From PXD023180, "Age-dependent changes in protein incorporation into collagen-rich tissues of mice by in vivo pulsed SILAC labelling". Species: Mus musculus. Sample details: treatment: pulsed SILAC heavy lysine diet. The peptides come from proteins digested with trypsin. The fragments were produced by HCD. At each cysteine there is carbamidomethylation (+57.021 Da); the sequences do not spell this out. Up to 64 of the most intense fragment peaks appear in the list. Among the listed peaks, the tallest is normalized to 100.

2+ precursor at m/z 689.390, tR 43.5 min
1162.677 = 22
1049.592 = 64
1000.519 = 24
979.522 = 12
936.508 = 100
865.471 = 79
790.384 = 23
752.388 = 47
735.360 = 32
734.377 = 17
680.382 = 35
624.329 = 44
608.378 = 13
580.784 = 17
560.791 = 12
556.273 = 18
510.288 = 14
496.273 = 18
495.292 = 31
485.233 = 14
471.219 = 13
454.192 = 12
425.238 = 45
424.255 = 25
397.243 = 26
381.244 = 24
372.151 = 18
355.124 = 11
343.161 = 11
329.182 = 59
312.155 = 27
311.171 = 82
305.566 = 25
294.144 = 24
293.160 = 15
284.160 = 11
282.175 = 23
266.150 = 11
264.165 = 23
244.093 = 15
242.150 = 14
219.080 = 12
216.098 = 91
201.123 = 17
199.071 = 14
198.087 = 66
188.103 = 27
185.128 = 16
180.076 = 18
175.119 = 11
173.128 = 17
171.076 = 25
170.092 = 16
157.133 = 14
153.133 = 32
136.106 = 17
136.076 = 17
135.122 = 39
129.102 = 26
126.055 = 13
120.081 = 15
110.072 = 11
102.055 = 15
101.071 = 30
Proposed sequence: QSILAIQNEVEK(+6), probability 99%
Elemental formula: C53[13C]6H102N16O21; Calculated mass: 1376.7607 Da; Explained intensity: 77%; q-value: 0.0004; Source protein: Alpha-actinin-2 (Actn2, Q9JI91); Location: 573-584; Protein's organism: Mus musculus; Measured neutral mass: 1376.765 Da
Fragment matches:
153.133,y1
282.175,y2
381.244,y3
510.288,y4
624.329,y5
752.388,y6
865.471,y7
936.508,y8
1049.592,y9
1162.677,y10
216.098,b2
329.182,b3
135.122,y1-18
136.106,y1-17
264.165,y2-18
734.377,y6-18
735.360,y6-17
198.087,b2-18
199.071,b2-17
311.171,b3-18
312.155,b3-17
424.255,b4-18
425.238,b4-17
495.292,b5-18
496.273,b5-17
608.378,b6-18
979.522,b9-18
101.071,a1
188.103,a2
680.382,p-18(2+)
157.133,internal LA-28
173.128,internal SI-28
185.128,internal LA
201.123,internal SI
242.150,internal IQ
244.093,internal NE
343.161,internal NEV
372.151,internal QNE
471.219,internal QNEV
485.233,internal IQNE
102.055,E immonium